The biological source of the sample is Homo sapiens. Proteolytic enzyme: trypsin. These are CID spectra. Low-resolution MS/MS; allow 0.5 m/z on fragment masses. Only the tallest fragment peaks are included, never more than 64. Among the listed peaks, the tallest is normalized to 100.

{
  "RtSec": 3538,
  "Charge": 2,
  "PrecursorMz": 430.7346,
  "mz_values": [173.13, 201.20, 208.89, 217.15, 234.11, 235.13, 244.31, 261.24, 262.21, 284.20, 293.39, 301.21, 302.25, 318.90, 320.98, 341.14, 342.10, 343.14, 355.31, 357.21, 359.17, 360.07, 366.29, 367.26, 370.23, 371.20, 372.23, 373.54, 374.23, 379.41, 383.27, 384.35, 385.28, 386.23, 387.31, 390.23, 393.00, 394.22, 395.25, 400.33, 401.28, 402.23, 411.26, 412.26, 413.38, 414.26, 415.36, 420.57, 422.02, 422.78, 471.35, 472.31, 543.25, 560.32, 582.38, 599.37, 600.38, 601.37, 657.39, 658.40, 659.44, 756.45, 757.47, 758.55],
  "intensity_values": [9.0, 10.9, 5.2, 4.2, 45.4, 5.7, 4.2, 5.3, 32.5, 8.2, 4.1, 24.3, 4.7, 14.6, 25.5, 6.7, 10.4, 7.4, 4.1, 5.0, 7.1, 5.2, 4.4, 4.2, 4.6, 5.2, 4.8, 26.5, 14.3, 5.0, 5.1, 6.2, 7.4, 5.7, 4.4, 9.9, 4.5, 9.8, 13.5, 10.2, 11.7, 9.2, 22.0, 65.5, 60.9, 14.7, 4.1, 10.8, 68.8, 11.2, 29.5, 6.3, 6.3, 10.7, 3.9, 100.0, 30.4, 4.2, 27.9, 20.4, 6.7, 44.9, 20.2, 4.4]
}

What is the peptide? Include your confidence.
NFQGIGPK
Probability: 99%

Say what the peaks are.
m/z 599.37: y6
m/z 422.02: precursor-18^2+
m/z 234.11: a2
m/z 262.21: b2
m/z 600.38: y6 M+1
m/z 471.35: y5
m/z 301.21: y3
m/z 414.26: y4
m/z 560.32: b5
m/z 390.23: b3
m/z 284.20: y3-17
m/z 543.25: b5-17
m/z 472.31: y5 M+1
m/z 415.36: y4 M+1
m/z 582.38: y6-17